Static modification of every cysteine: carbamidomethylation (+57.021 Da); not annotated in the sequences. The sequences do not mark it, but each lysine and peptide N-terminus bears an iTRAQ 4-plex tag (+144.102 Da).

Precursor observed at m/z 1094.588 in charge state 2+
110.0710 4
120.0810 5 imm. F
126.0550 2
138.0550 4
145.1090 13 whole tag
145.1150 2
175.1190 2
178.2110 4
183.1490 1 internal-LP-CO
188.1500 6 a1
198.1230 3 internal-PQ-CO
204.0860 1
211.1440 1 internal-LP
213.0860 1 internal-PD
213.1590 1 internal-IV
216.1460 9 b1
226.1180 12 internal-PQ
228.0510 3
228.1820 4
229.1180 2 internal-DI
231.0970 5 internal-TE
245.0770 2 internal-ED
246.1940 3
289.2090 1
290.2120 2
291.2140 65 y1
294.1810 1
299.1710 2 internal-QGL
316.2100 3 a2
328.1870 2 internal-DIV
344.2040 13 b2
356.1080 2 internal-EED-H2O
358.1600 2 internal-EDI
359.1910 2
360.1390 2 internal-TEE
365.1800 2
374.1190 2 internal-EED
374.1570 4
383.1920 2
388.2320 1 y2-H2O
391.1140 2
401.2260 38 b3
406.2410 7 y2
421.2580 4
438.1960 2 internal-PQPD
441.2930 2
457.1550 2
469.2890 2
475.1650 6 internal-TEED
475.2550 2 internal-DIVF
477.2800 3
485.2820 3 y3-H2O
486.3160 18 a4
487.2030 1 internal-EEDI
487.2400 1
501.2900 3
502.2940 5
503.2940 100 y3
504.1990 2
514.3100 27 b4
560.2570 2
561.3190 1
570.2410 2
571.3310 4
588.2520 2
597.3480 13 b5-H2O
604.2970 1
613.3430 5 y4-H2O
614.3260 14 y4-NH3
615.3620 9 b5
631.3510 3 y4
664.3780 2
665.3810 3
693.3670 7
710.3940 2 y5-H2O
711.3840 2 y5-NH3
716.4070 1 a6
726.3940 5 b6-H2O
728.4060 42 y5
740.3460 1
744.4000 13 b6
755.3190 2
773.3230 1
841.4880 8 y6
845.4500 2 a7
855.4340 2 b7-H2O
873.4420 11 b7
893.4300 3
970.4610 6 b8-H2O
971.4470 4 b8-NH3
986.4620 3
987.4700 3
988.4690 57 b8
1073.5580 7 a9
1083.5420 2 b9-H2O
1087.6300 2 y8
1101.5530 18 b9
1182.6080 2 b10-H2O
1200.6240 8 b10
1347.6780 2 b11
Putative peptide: AQGLTEEDIVFLPQPDK
Confidence in the match: 99%
PTMs: only the fixed ones; Elemental formula: C93[13C]6H158N22[15N]2O31; Calculated mass: 2187.1667 Da; Cleavages seen: 16 of 16; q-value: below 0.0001; Protein match: Prostaglandin-H2 D-isomerase (Ptgds, O09114); Protein's organism: Mus musculus; Observed mass: 2187.161 Da

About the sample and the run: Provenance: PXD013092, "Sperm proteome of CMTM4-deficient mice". The sample originates from Mus musculus. Recorded for this sample: material: sperm; itraq mix: Cmtm4 knockout and wild type. Protease for the digest: trypsin. Instrument of acquisition: Q Exactive.